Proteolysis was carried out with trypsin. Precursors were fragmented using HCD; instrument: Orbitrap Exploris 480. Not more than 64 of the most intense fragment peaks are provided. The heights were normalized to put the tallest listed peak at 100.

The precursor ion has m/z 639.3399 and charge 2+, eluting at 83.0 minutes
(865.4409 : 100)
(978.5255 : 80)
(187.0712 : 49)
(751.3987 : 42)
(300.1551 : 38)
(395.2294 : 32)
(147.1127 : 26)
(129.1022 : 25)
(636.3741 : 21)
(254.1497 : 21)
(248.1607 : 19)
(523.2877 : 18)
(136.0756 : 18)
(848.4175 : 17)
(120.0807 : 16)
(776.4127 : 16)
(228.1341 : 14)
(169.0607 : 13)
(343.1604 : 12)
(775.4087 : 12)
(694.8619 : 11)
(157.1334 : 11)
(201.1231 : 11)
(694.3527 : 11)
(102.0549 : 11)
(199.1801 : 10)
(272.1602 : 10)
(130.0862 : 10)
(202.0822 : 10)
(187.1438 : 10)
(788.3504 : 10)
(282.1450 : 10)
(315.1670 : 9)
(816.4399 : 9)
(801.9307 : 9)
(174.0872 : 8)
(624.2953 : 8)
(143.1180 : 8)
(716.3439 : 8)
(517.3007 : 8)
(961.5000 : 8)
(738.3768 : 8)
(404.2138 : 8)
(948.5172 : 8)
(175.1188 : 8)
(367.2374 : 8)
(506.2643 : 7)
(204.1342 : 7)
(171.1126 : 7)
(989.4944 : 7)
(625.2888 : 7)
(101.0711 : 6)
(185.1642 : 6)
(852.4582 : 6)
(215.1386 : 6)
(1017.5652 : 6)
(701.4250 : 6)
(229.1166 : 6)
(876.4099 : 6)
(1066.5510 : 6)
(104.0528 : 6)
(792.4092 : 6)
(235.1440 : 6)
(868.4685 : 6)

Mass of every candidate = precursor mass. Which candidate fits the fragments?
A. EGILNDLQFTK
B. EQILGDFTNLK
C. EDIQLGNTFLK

(A)
How many b and y ions match? 10 for A, 1 for B and 2 for C.

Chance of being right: 99%
Assignments: 101.07 (Q immonium), 102.05 (a1+), 120.08 (F immonium), 129.10 (y1-H2O+), 130.09 (y1-NH3+), 143.12 (int. GI-CO), 147.11 (y1+), 169.06 (b2-H2O+), 171.11 (int. GI), 187.07 (b2+), 201.12 (int. DL-CO), 228.13 (int. LN), 229.12 (int. DL), 248.16 (y2+), 272.16 (a3+), 282.15 (b3-H2O+), 300.16 (b3+), 343.16 (int. LND), 395.23 (y3+), 506.26 (y4-NH3+), 523.29 (y4+), 624.30 (b6-H2O+), 625.29 (b6-NH3+), 636.37 (y5+), 751.40 (y6+), 848.42 (y7-NH3+), 865.44 (y7+), 961.50 (y8-NH3+), 978.53 (y8+)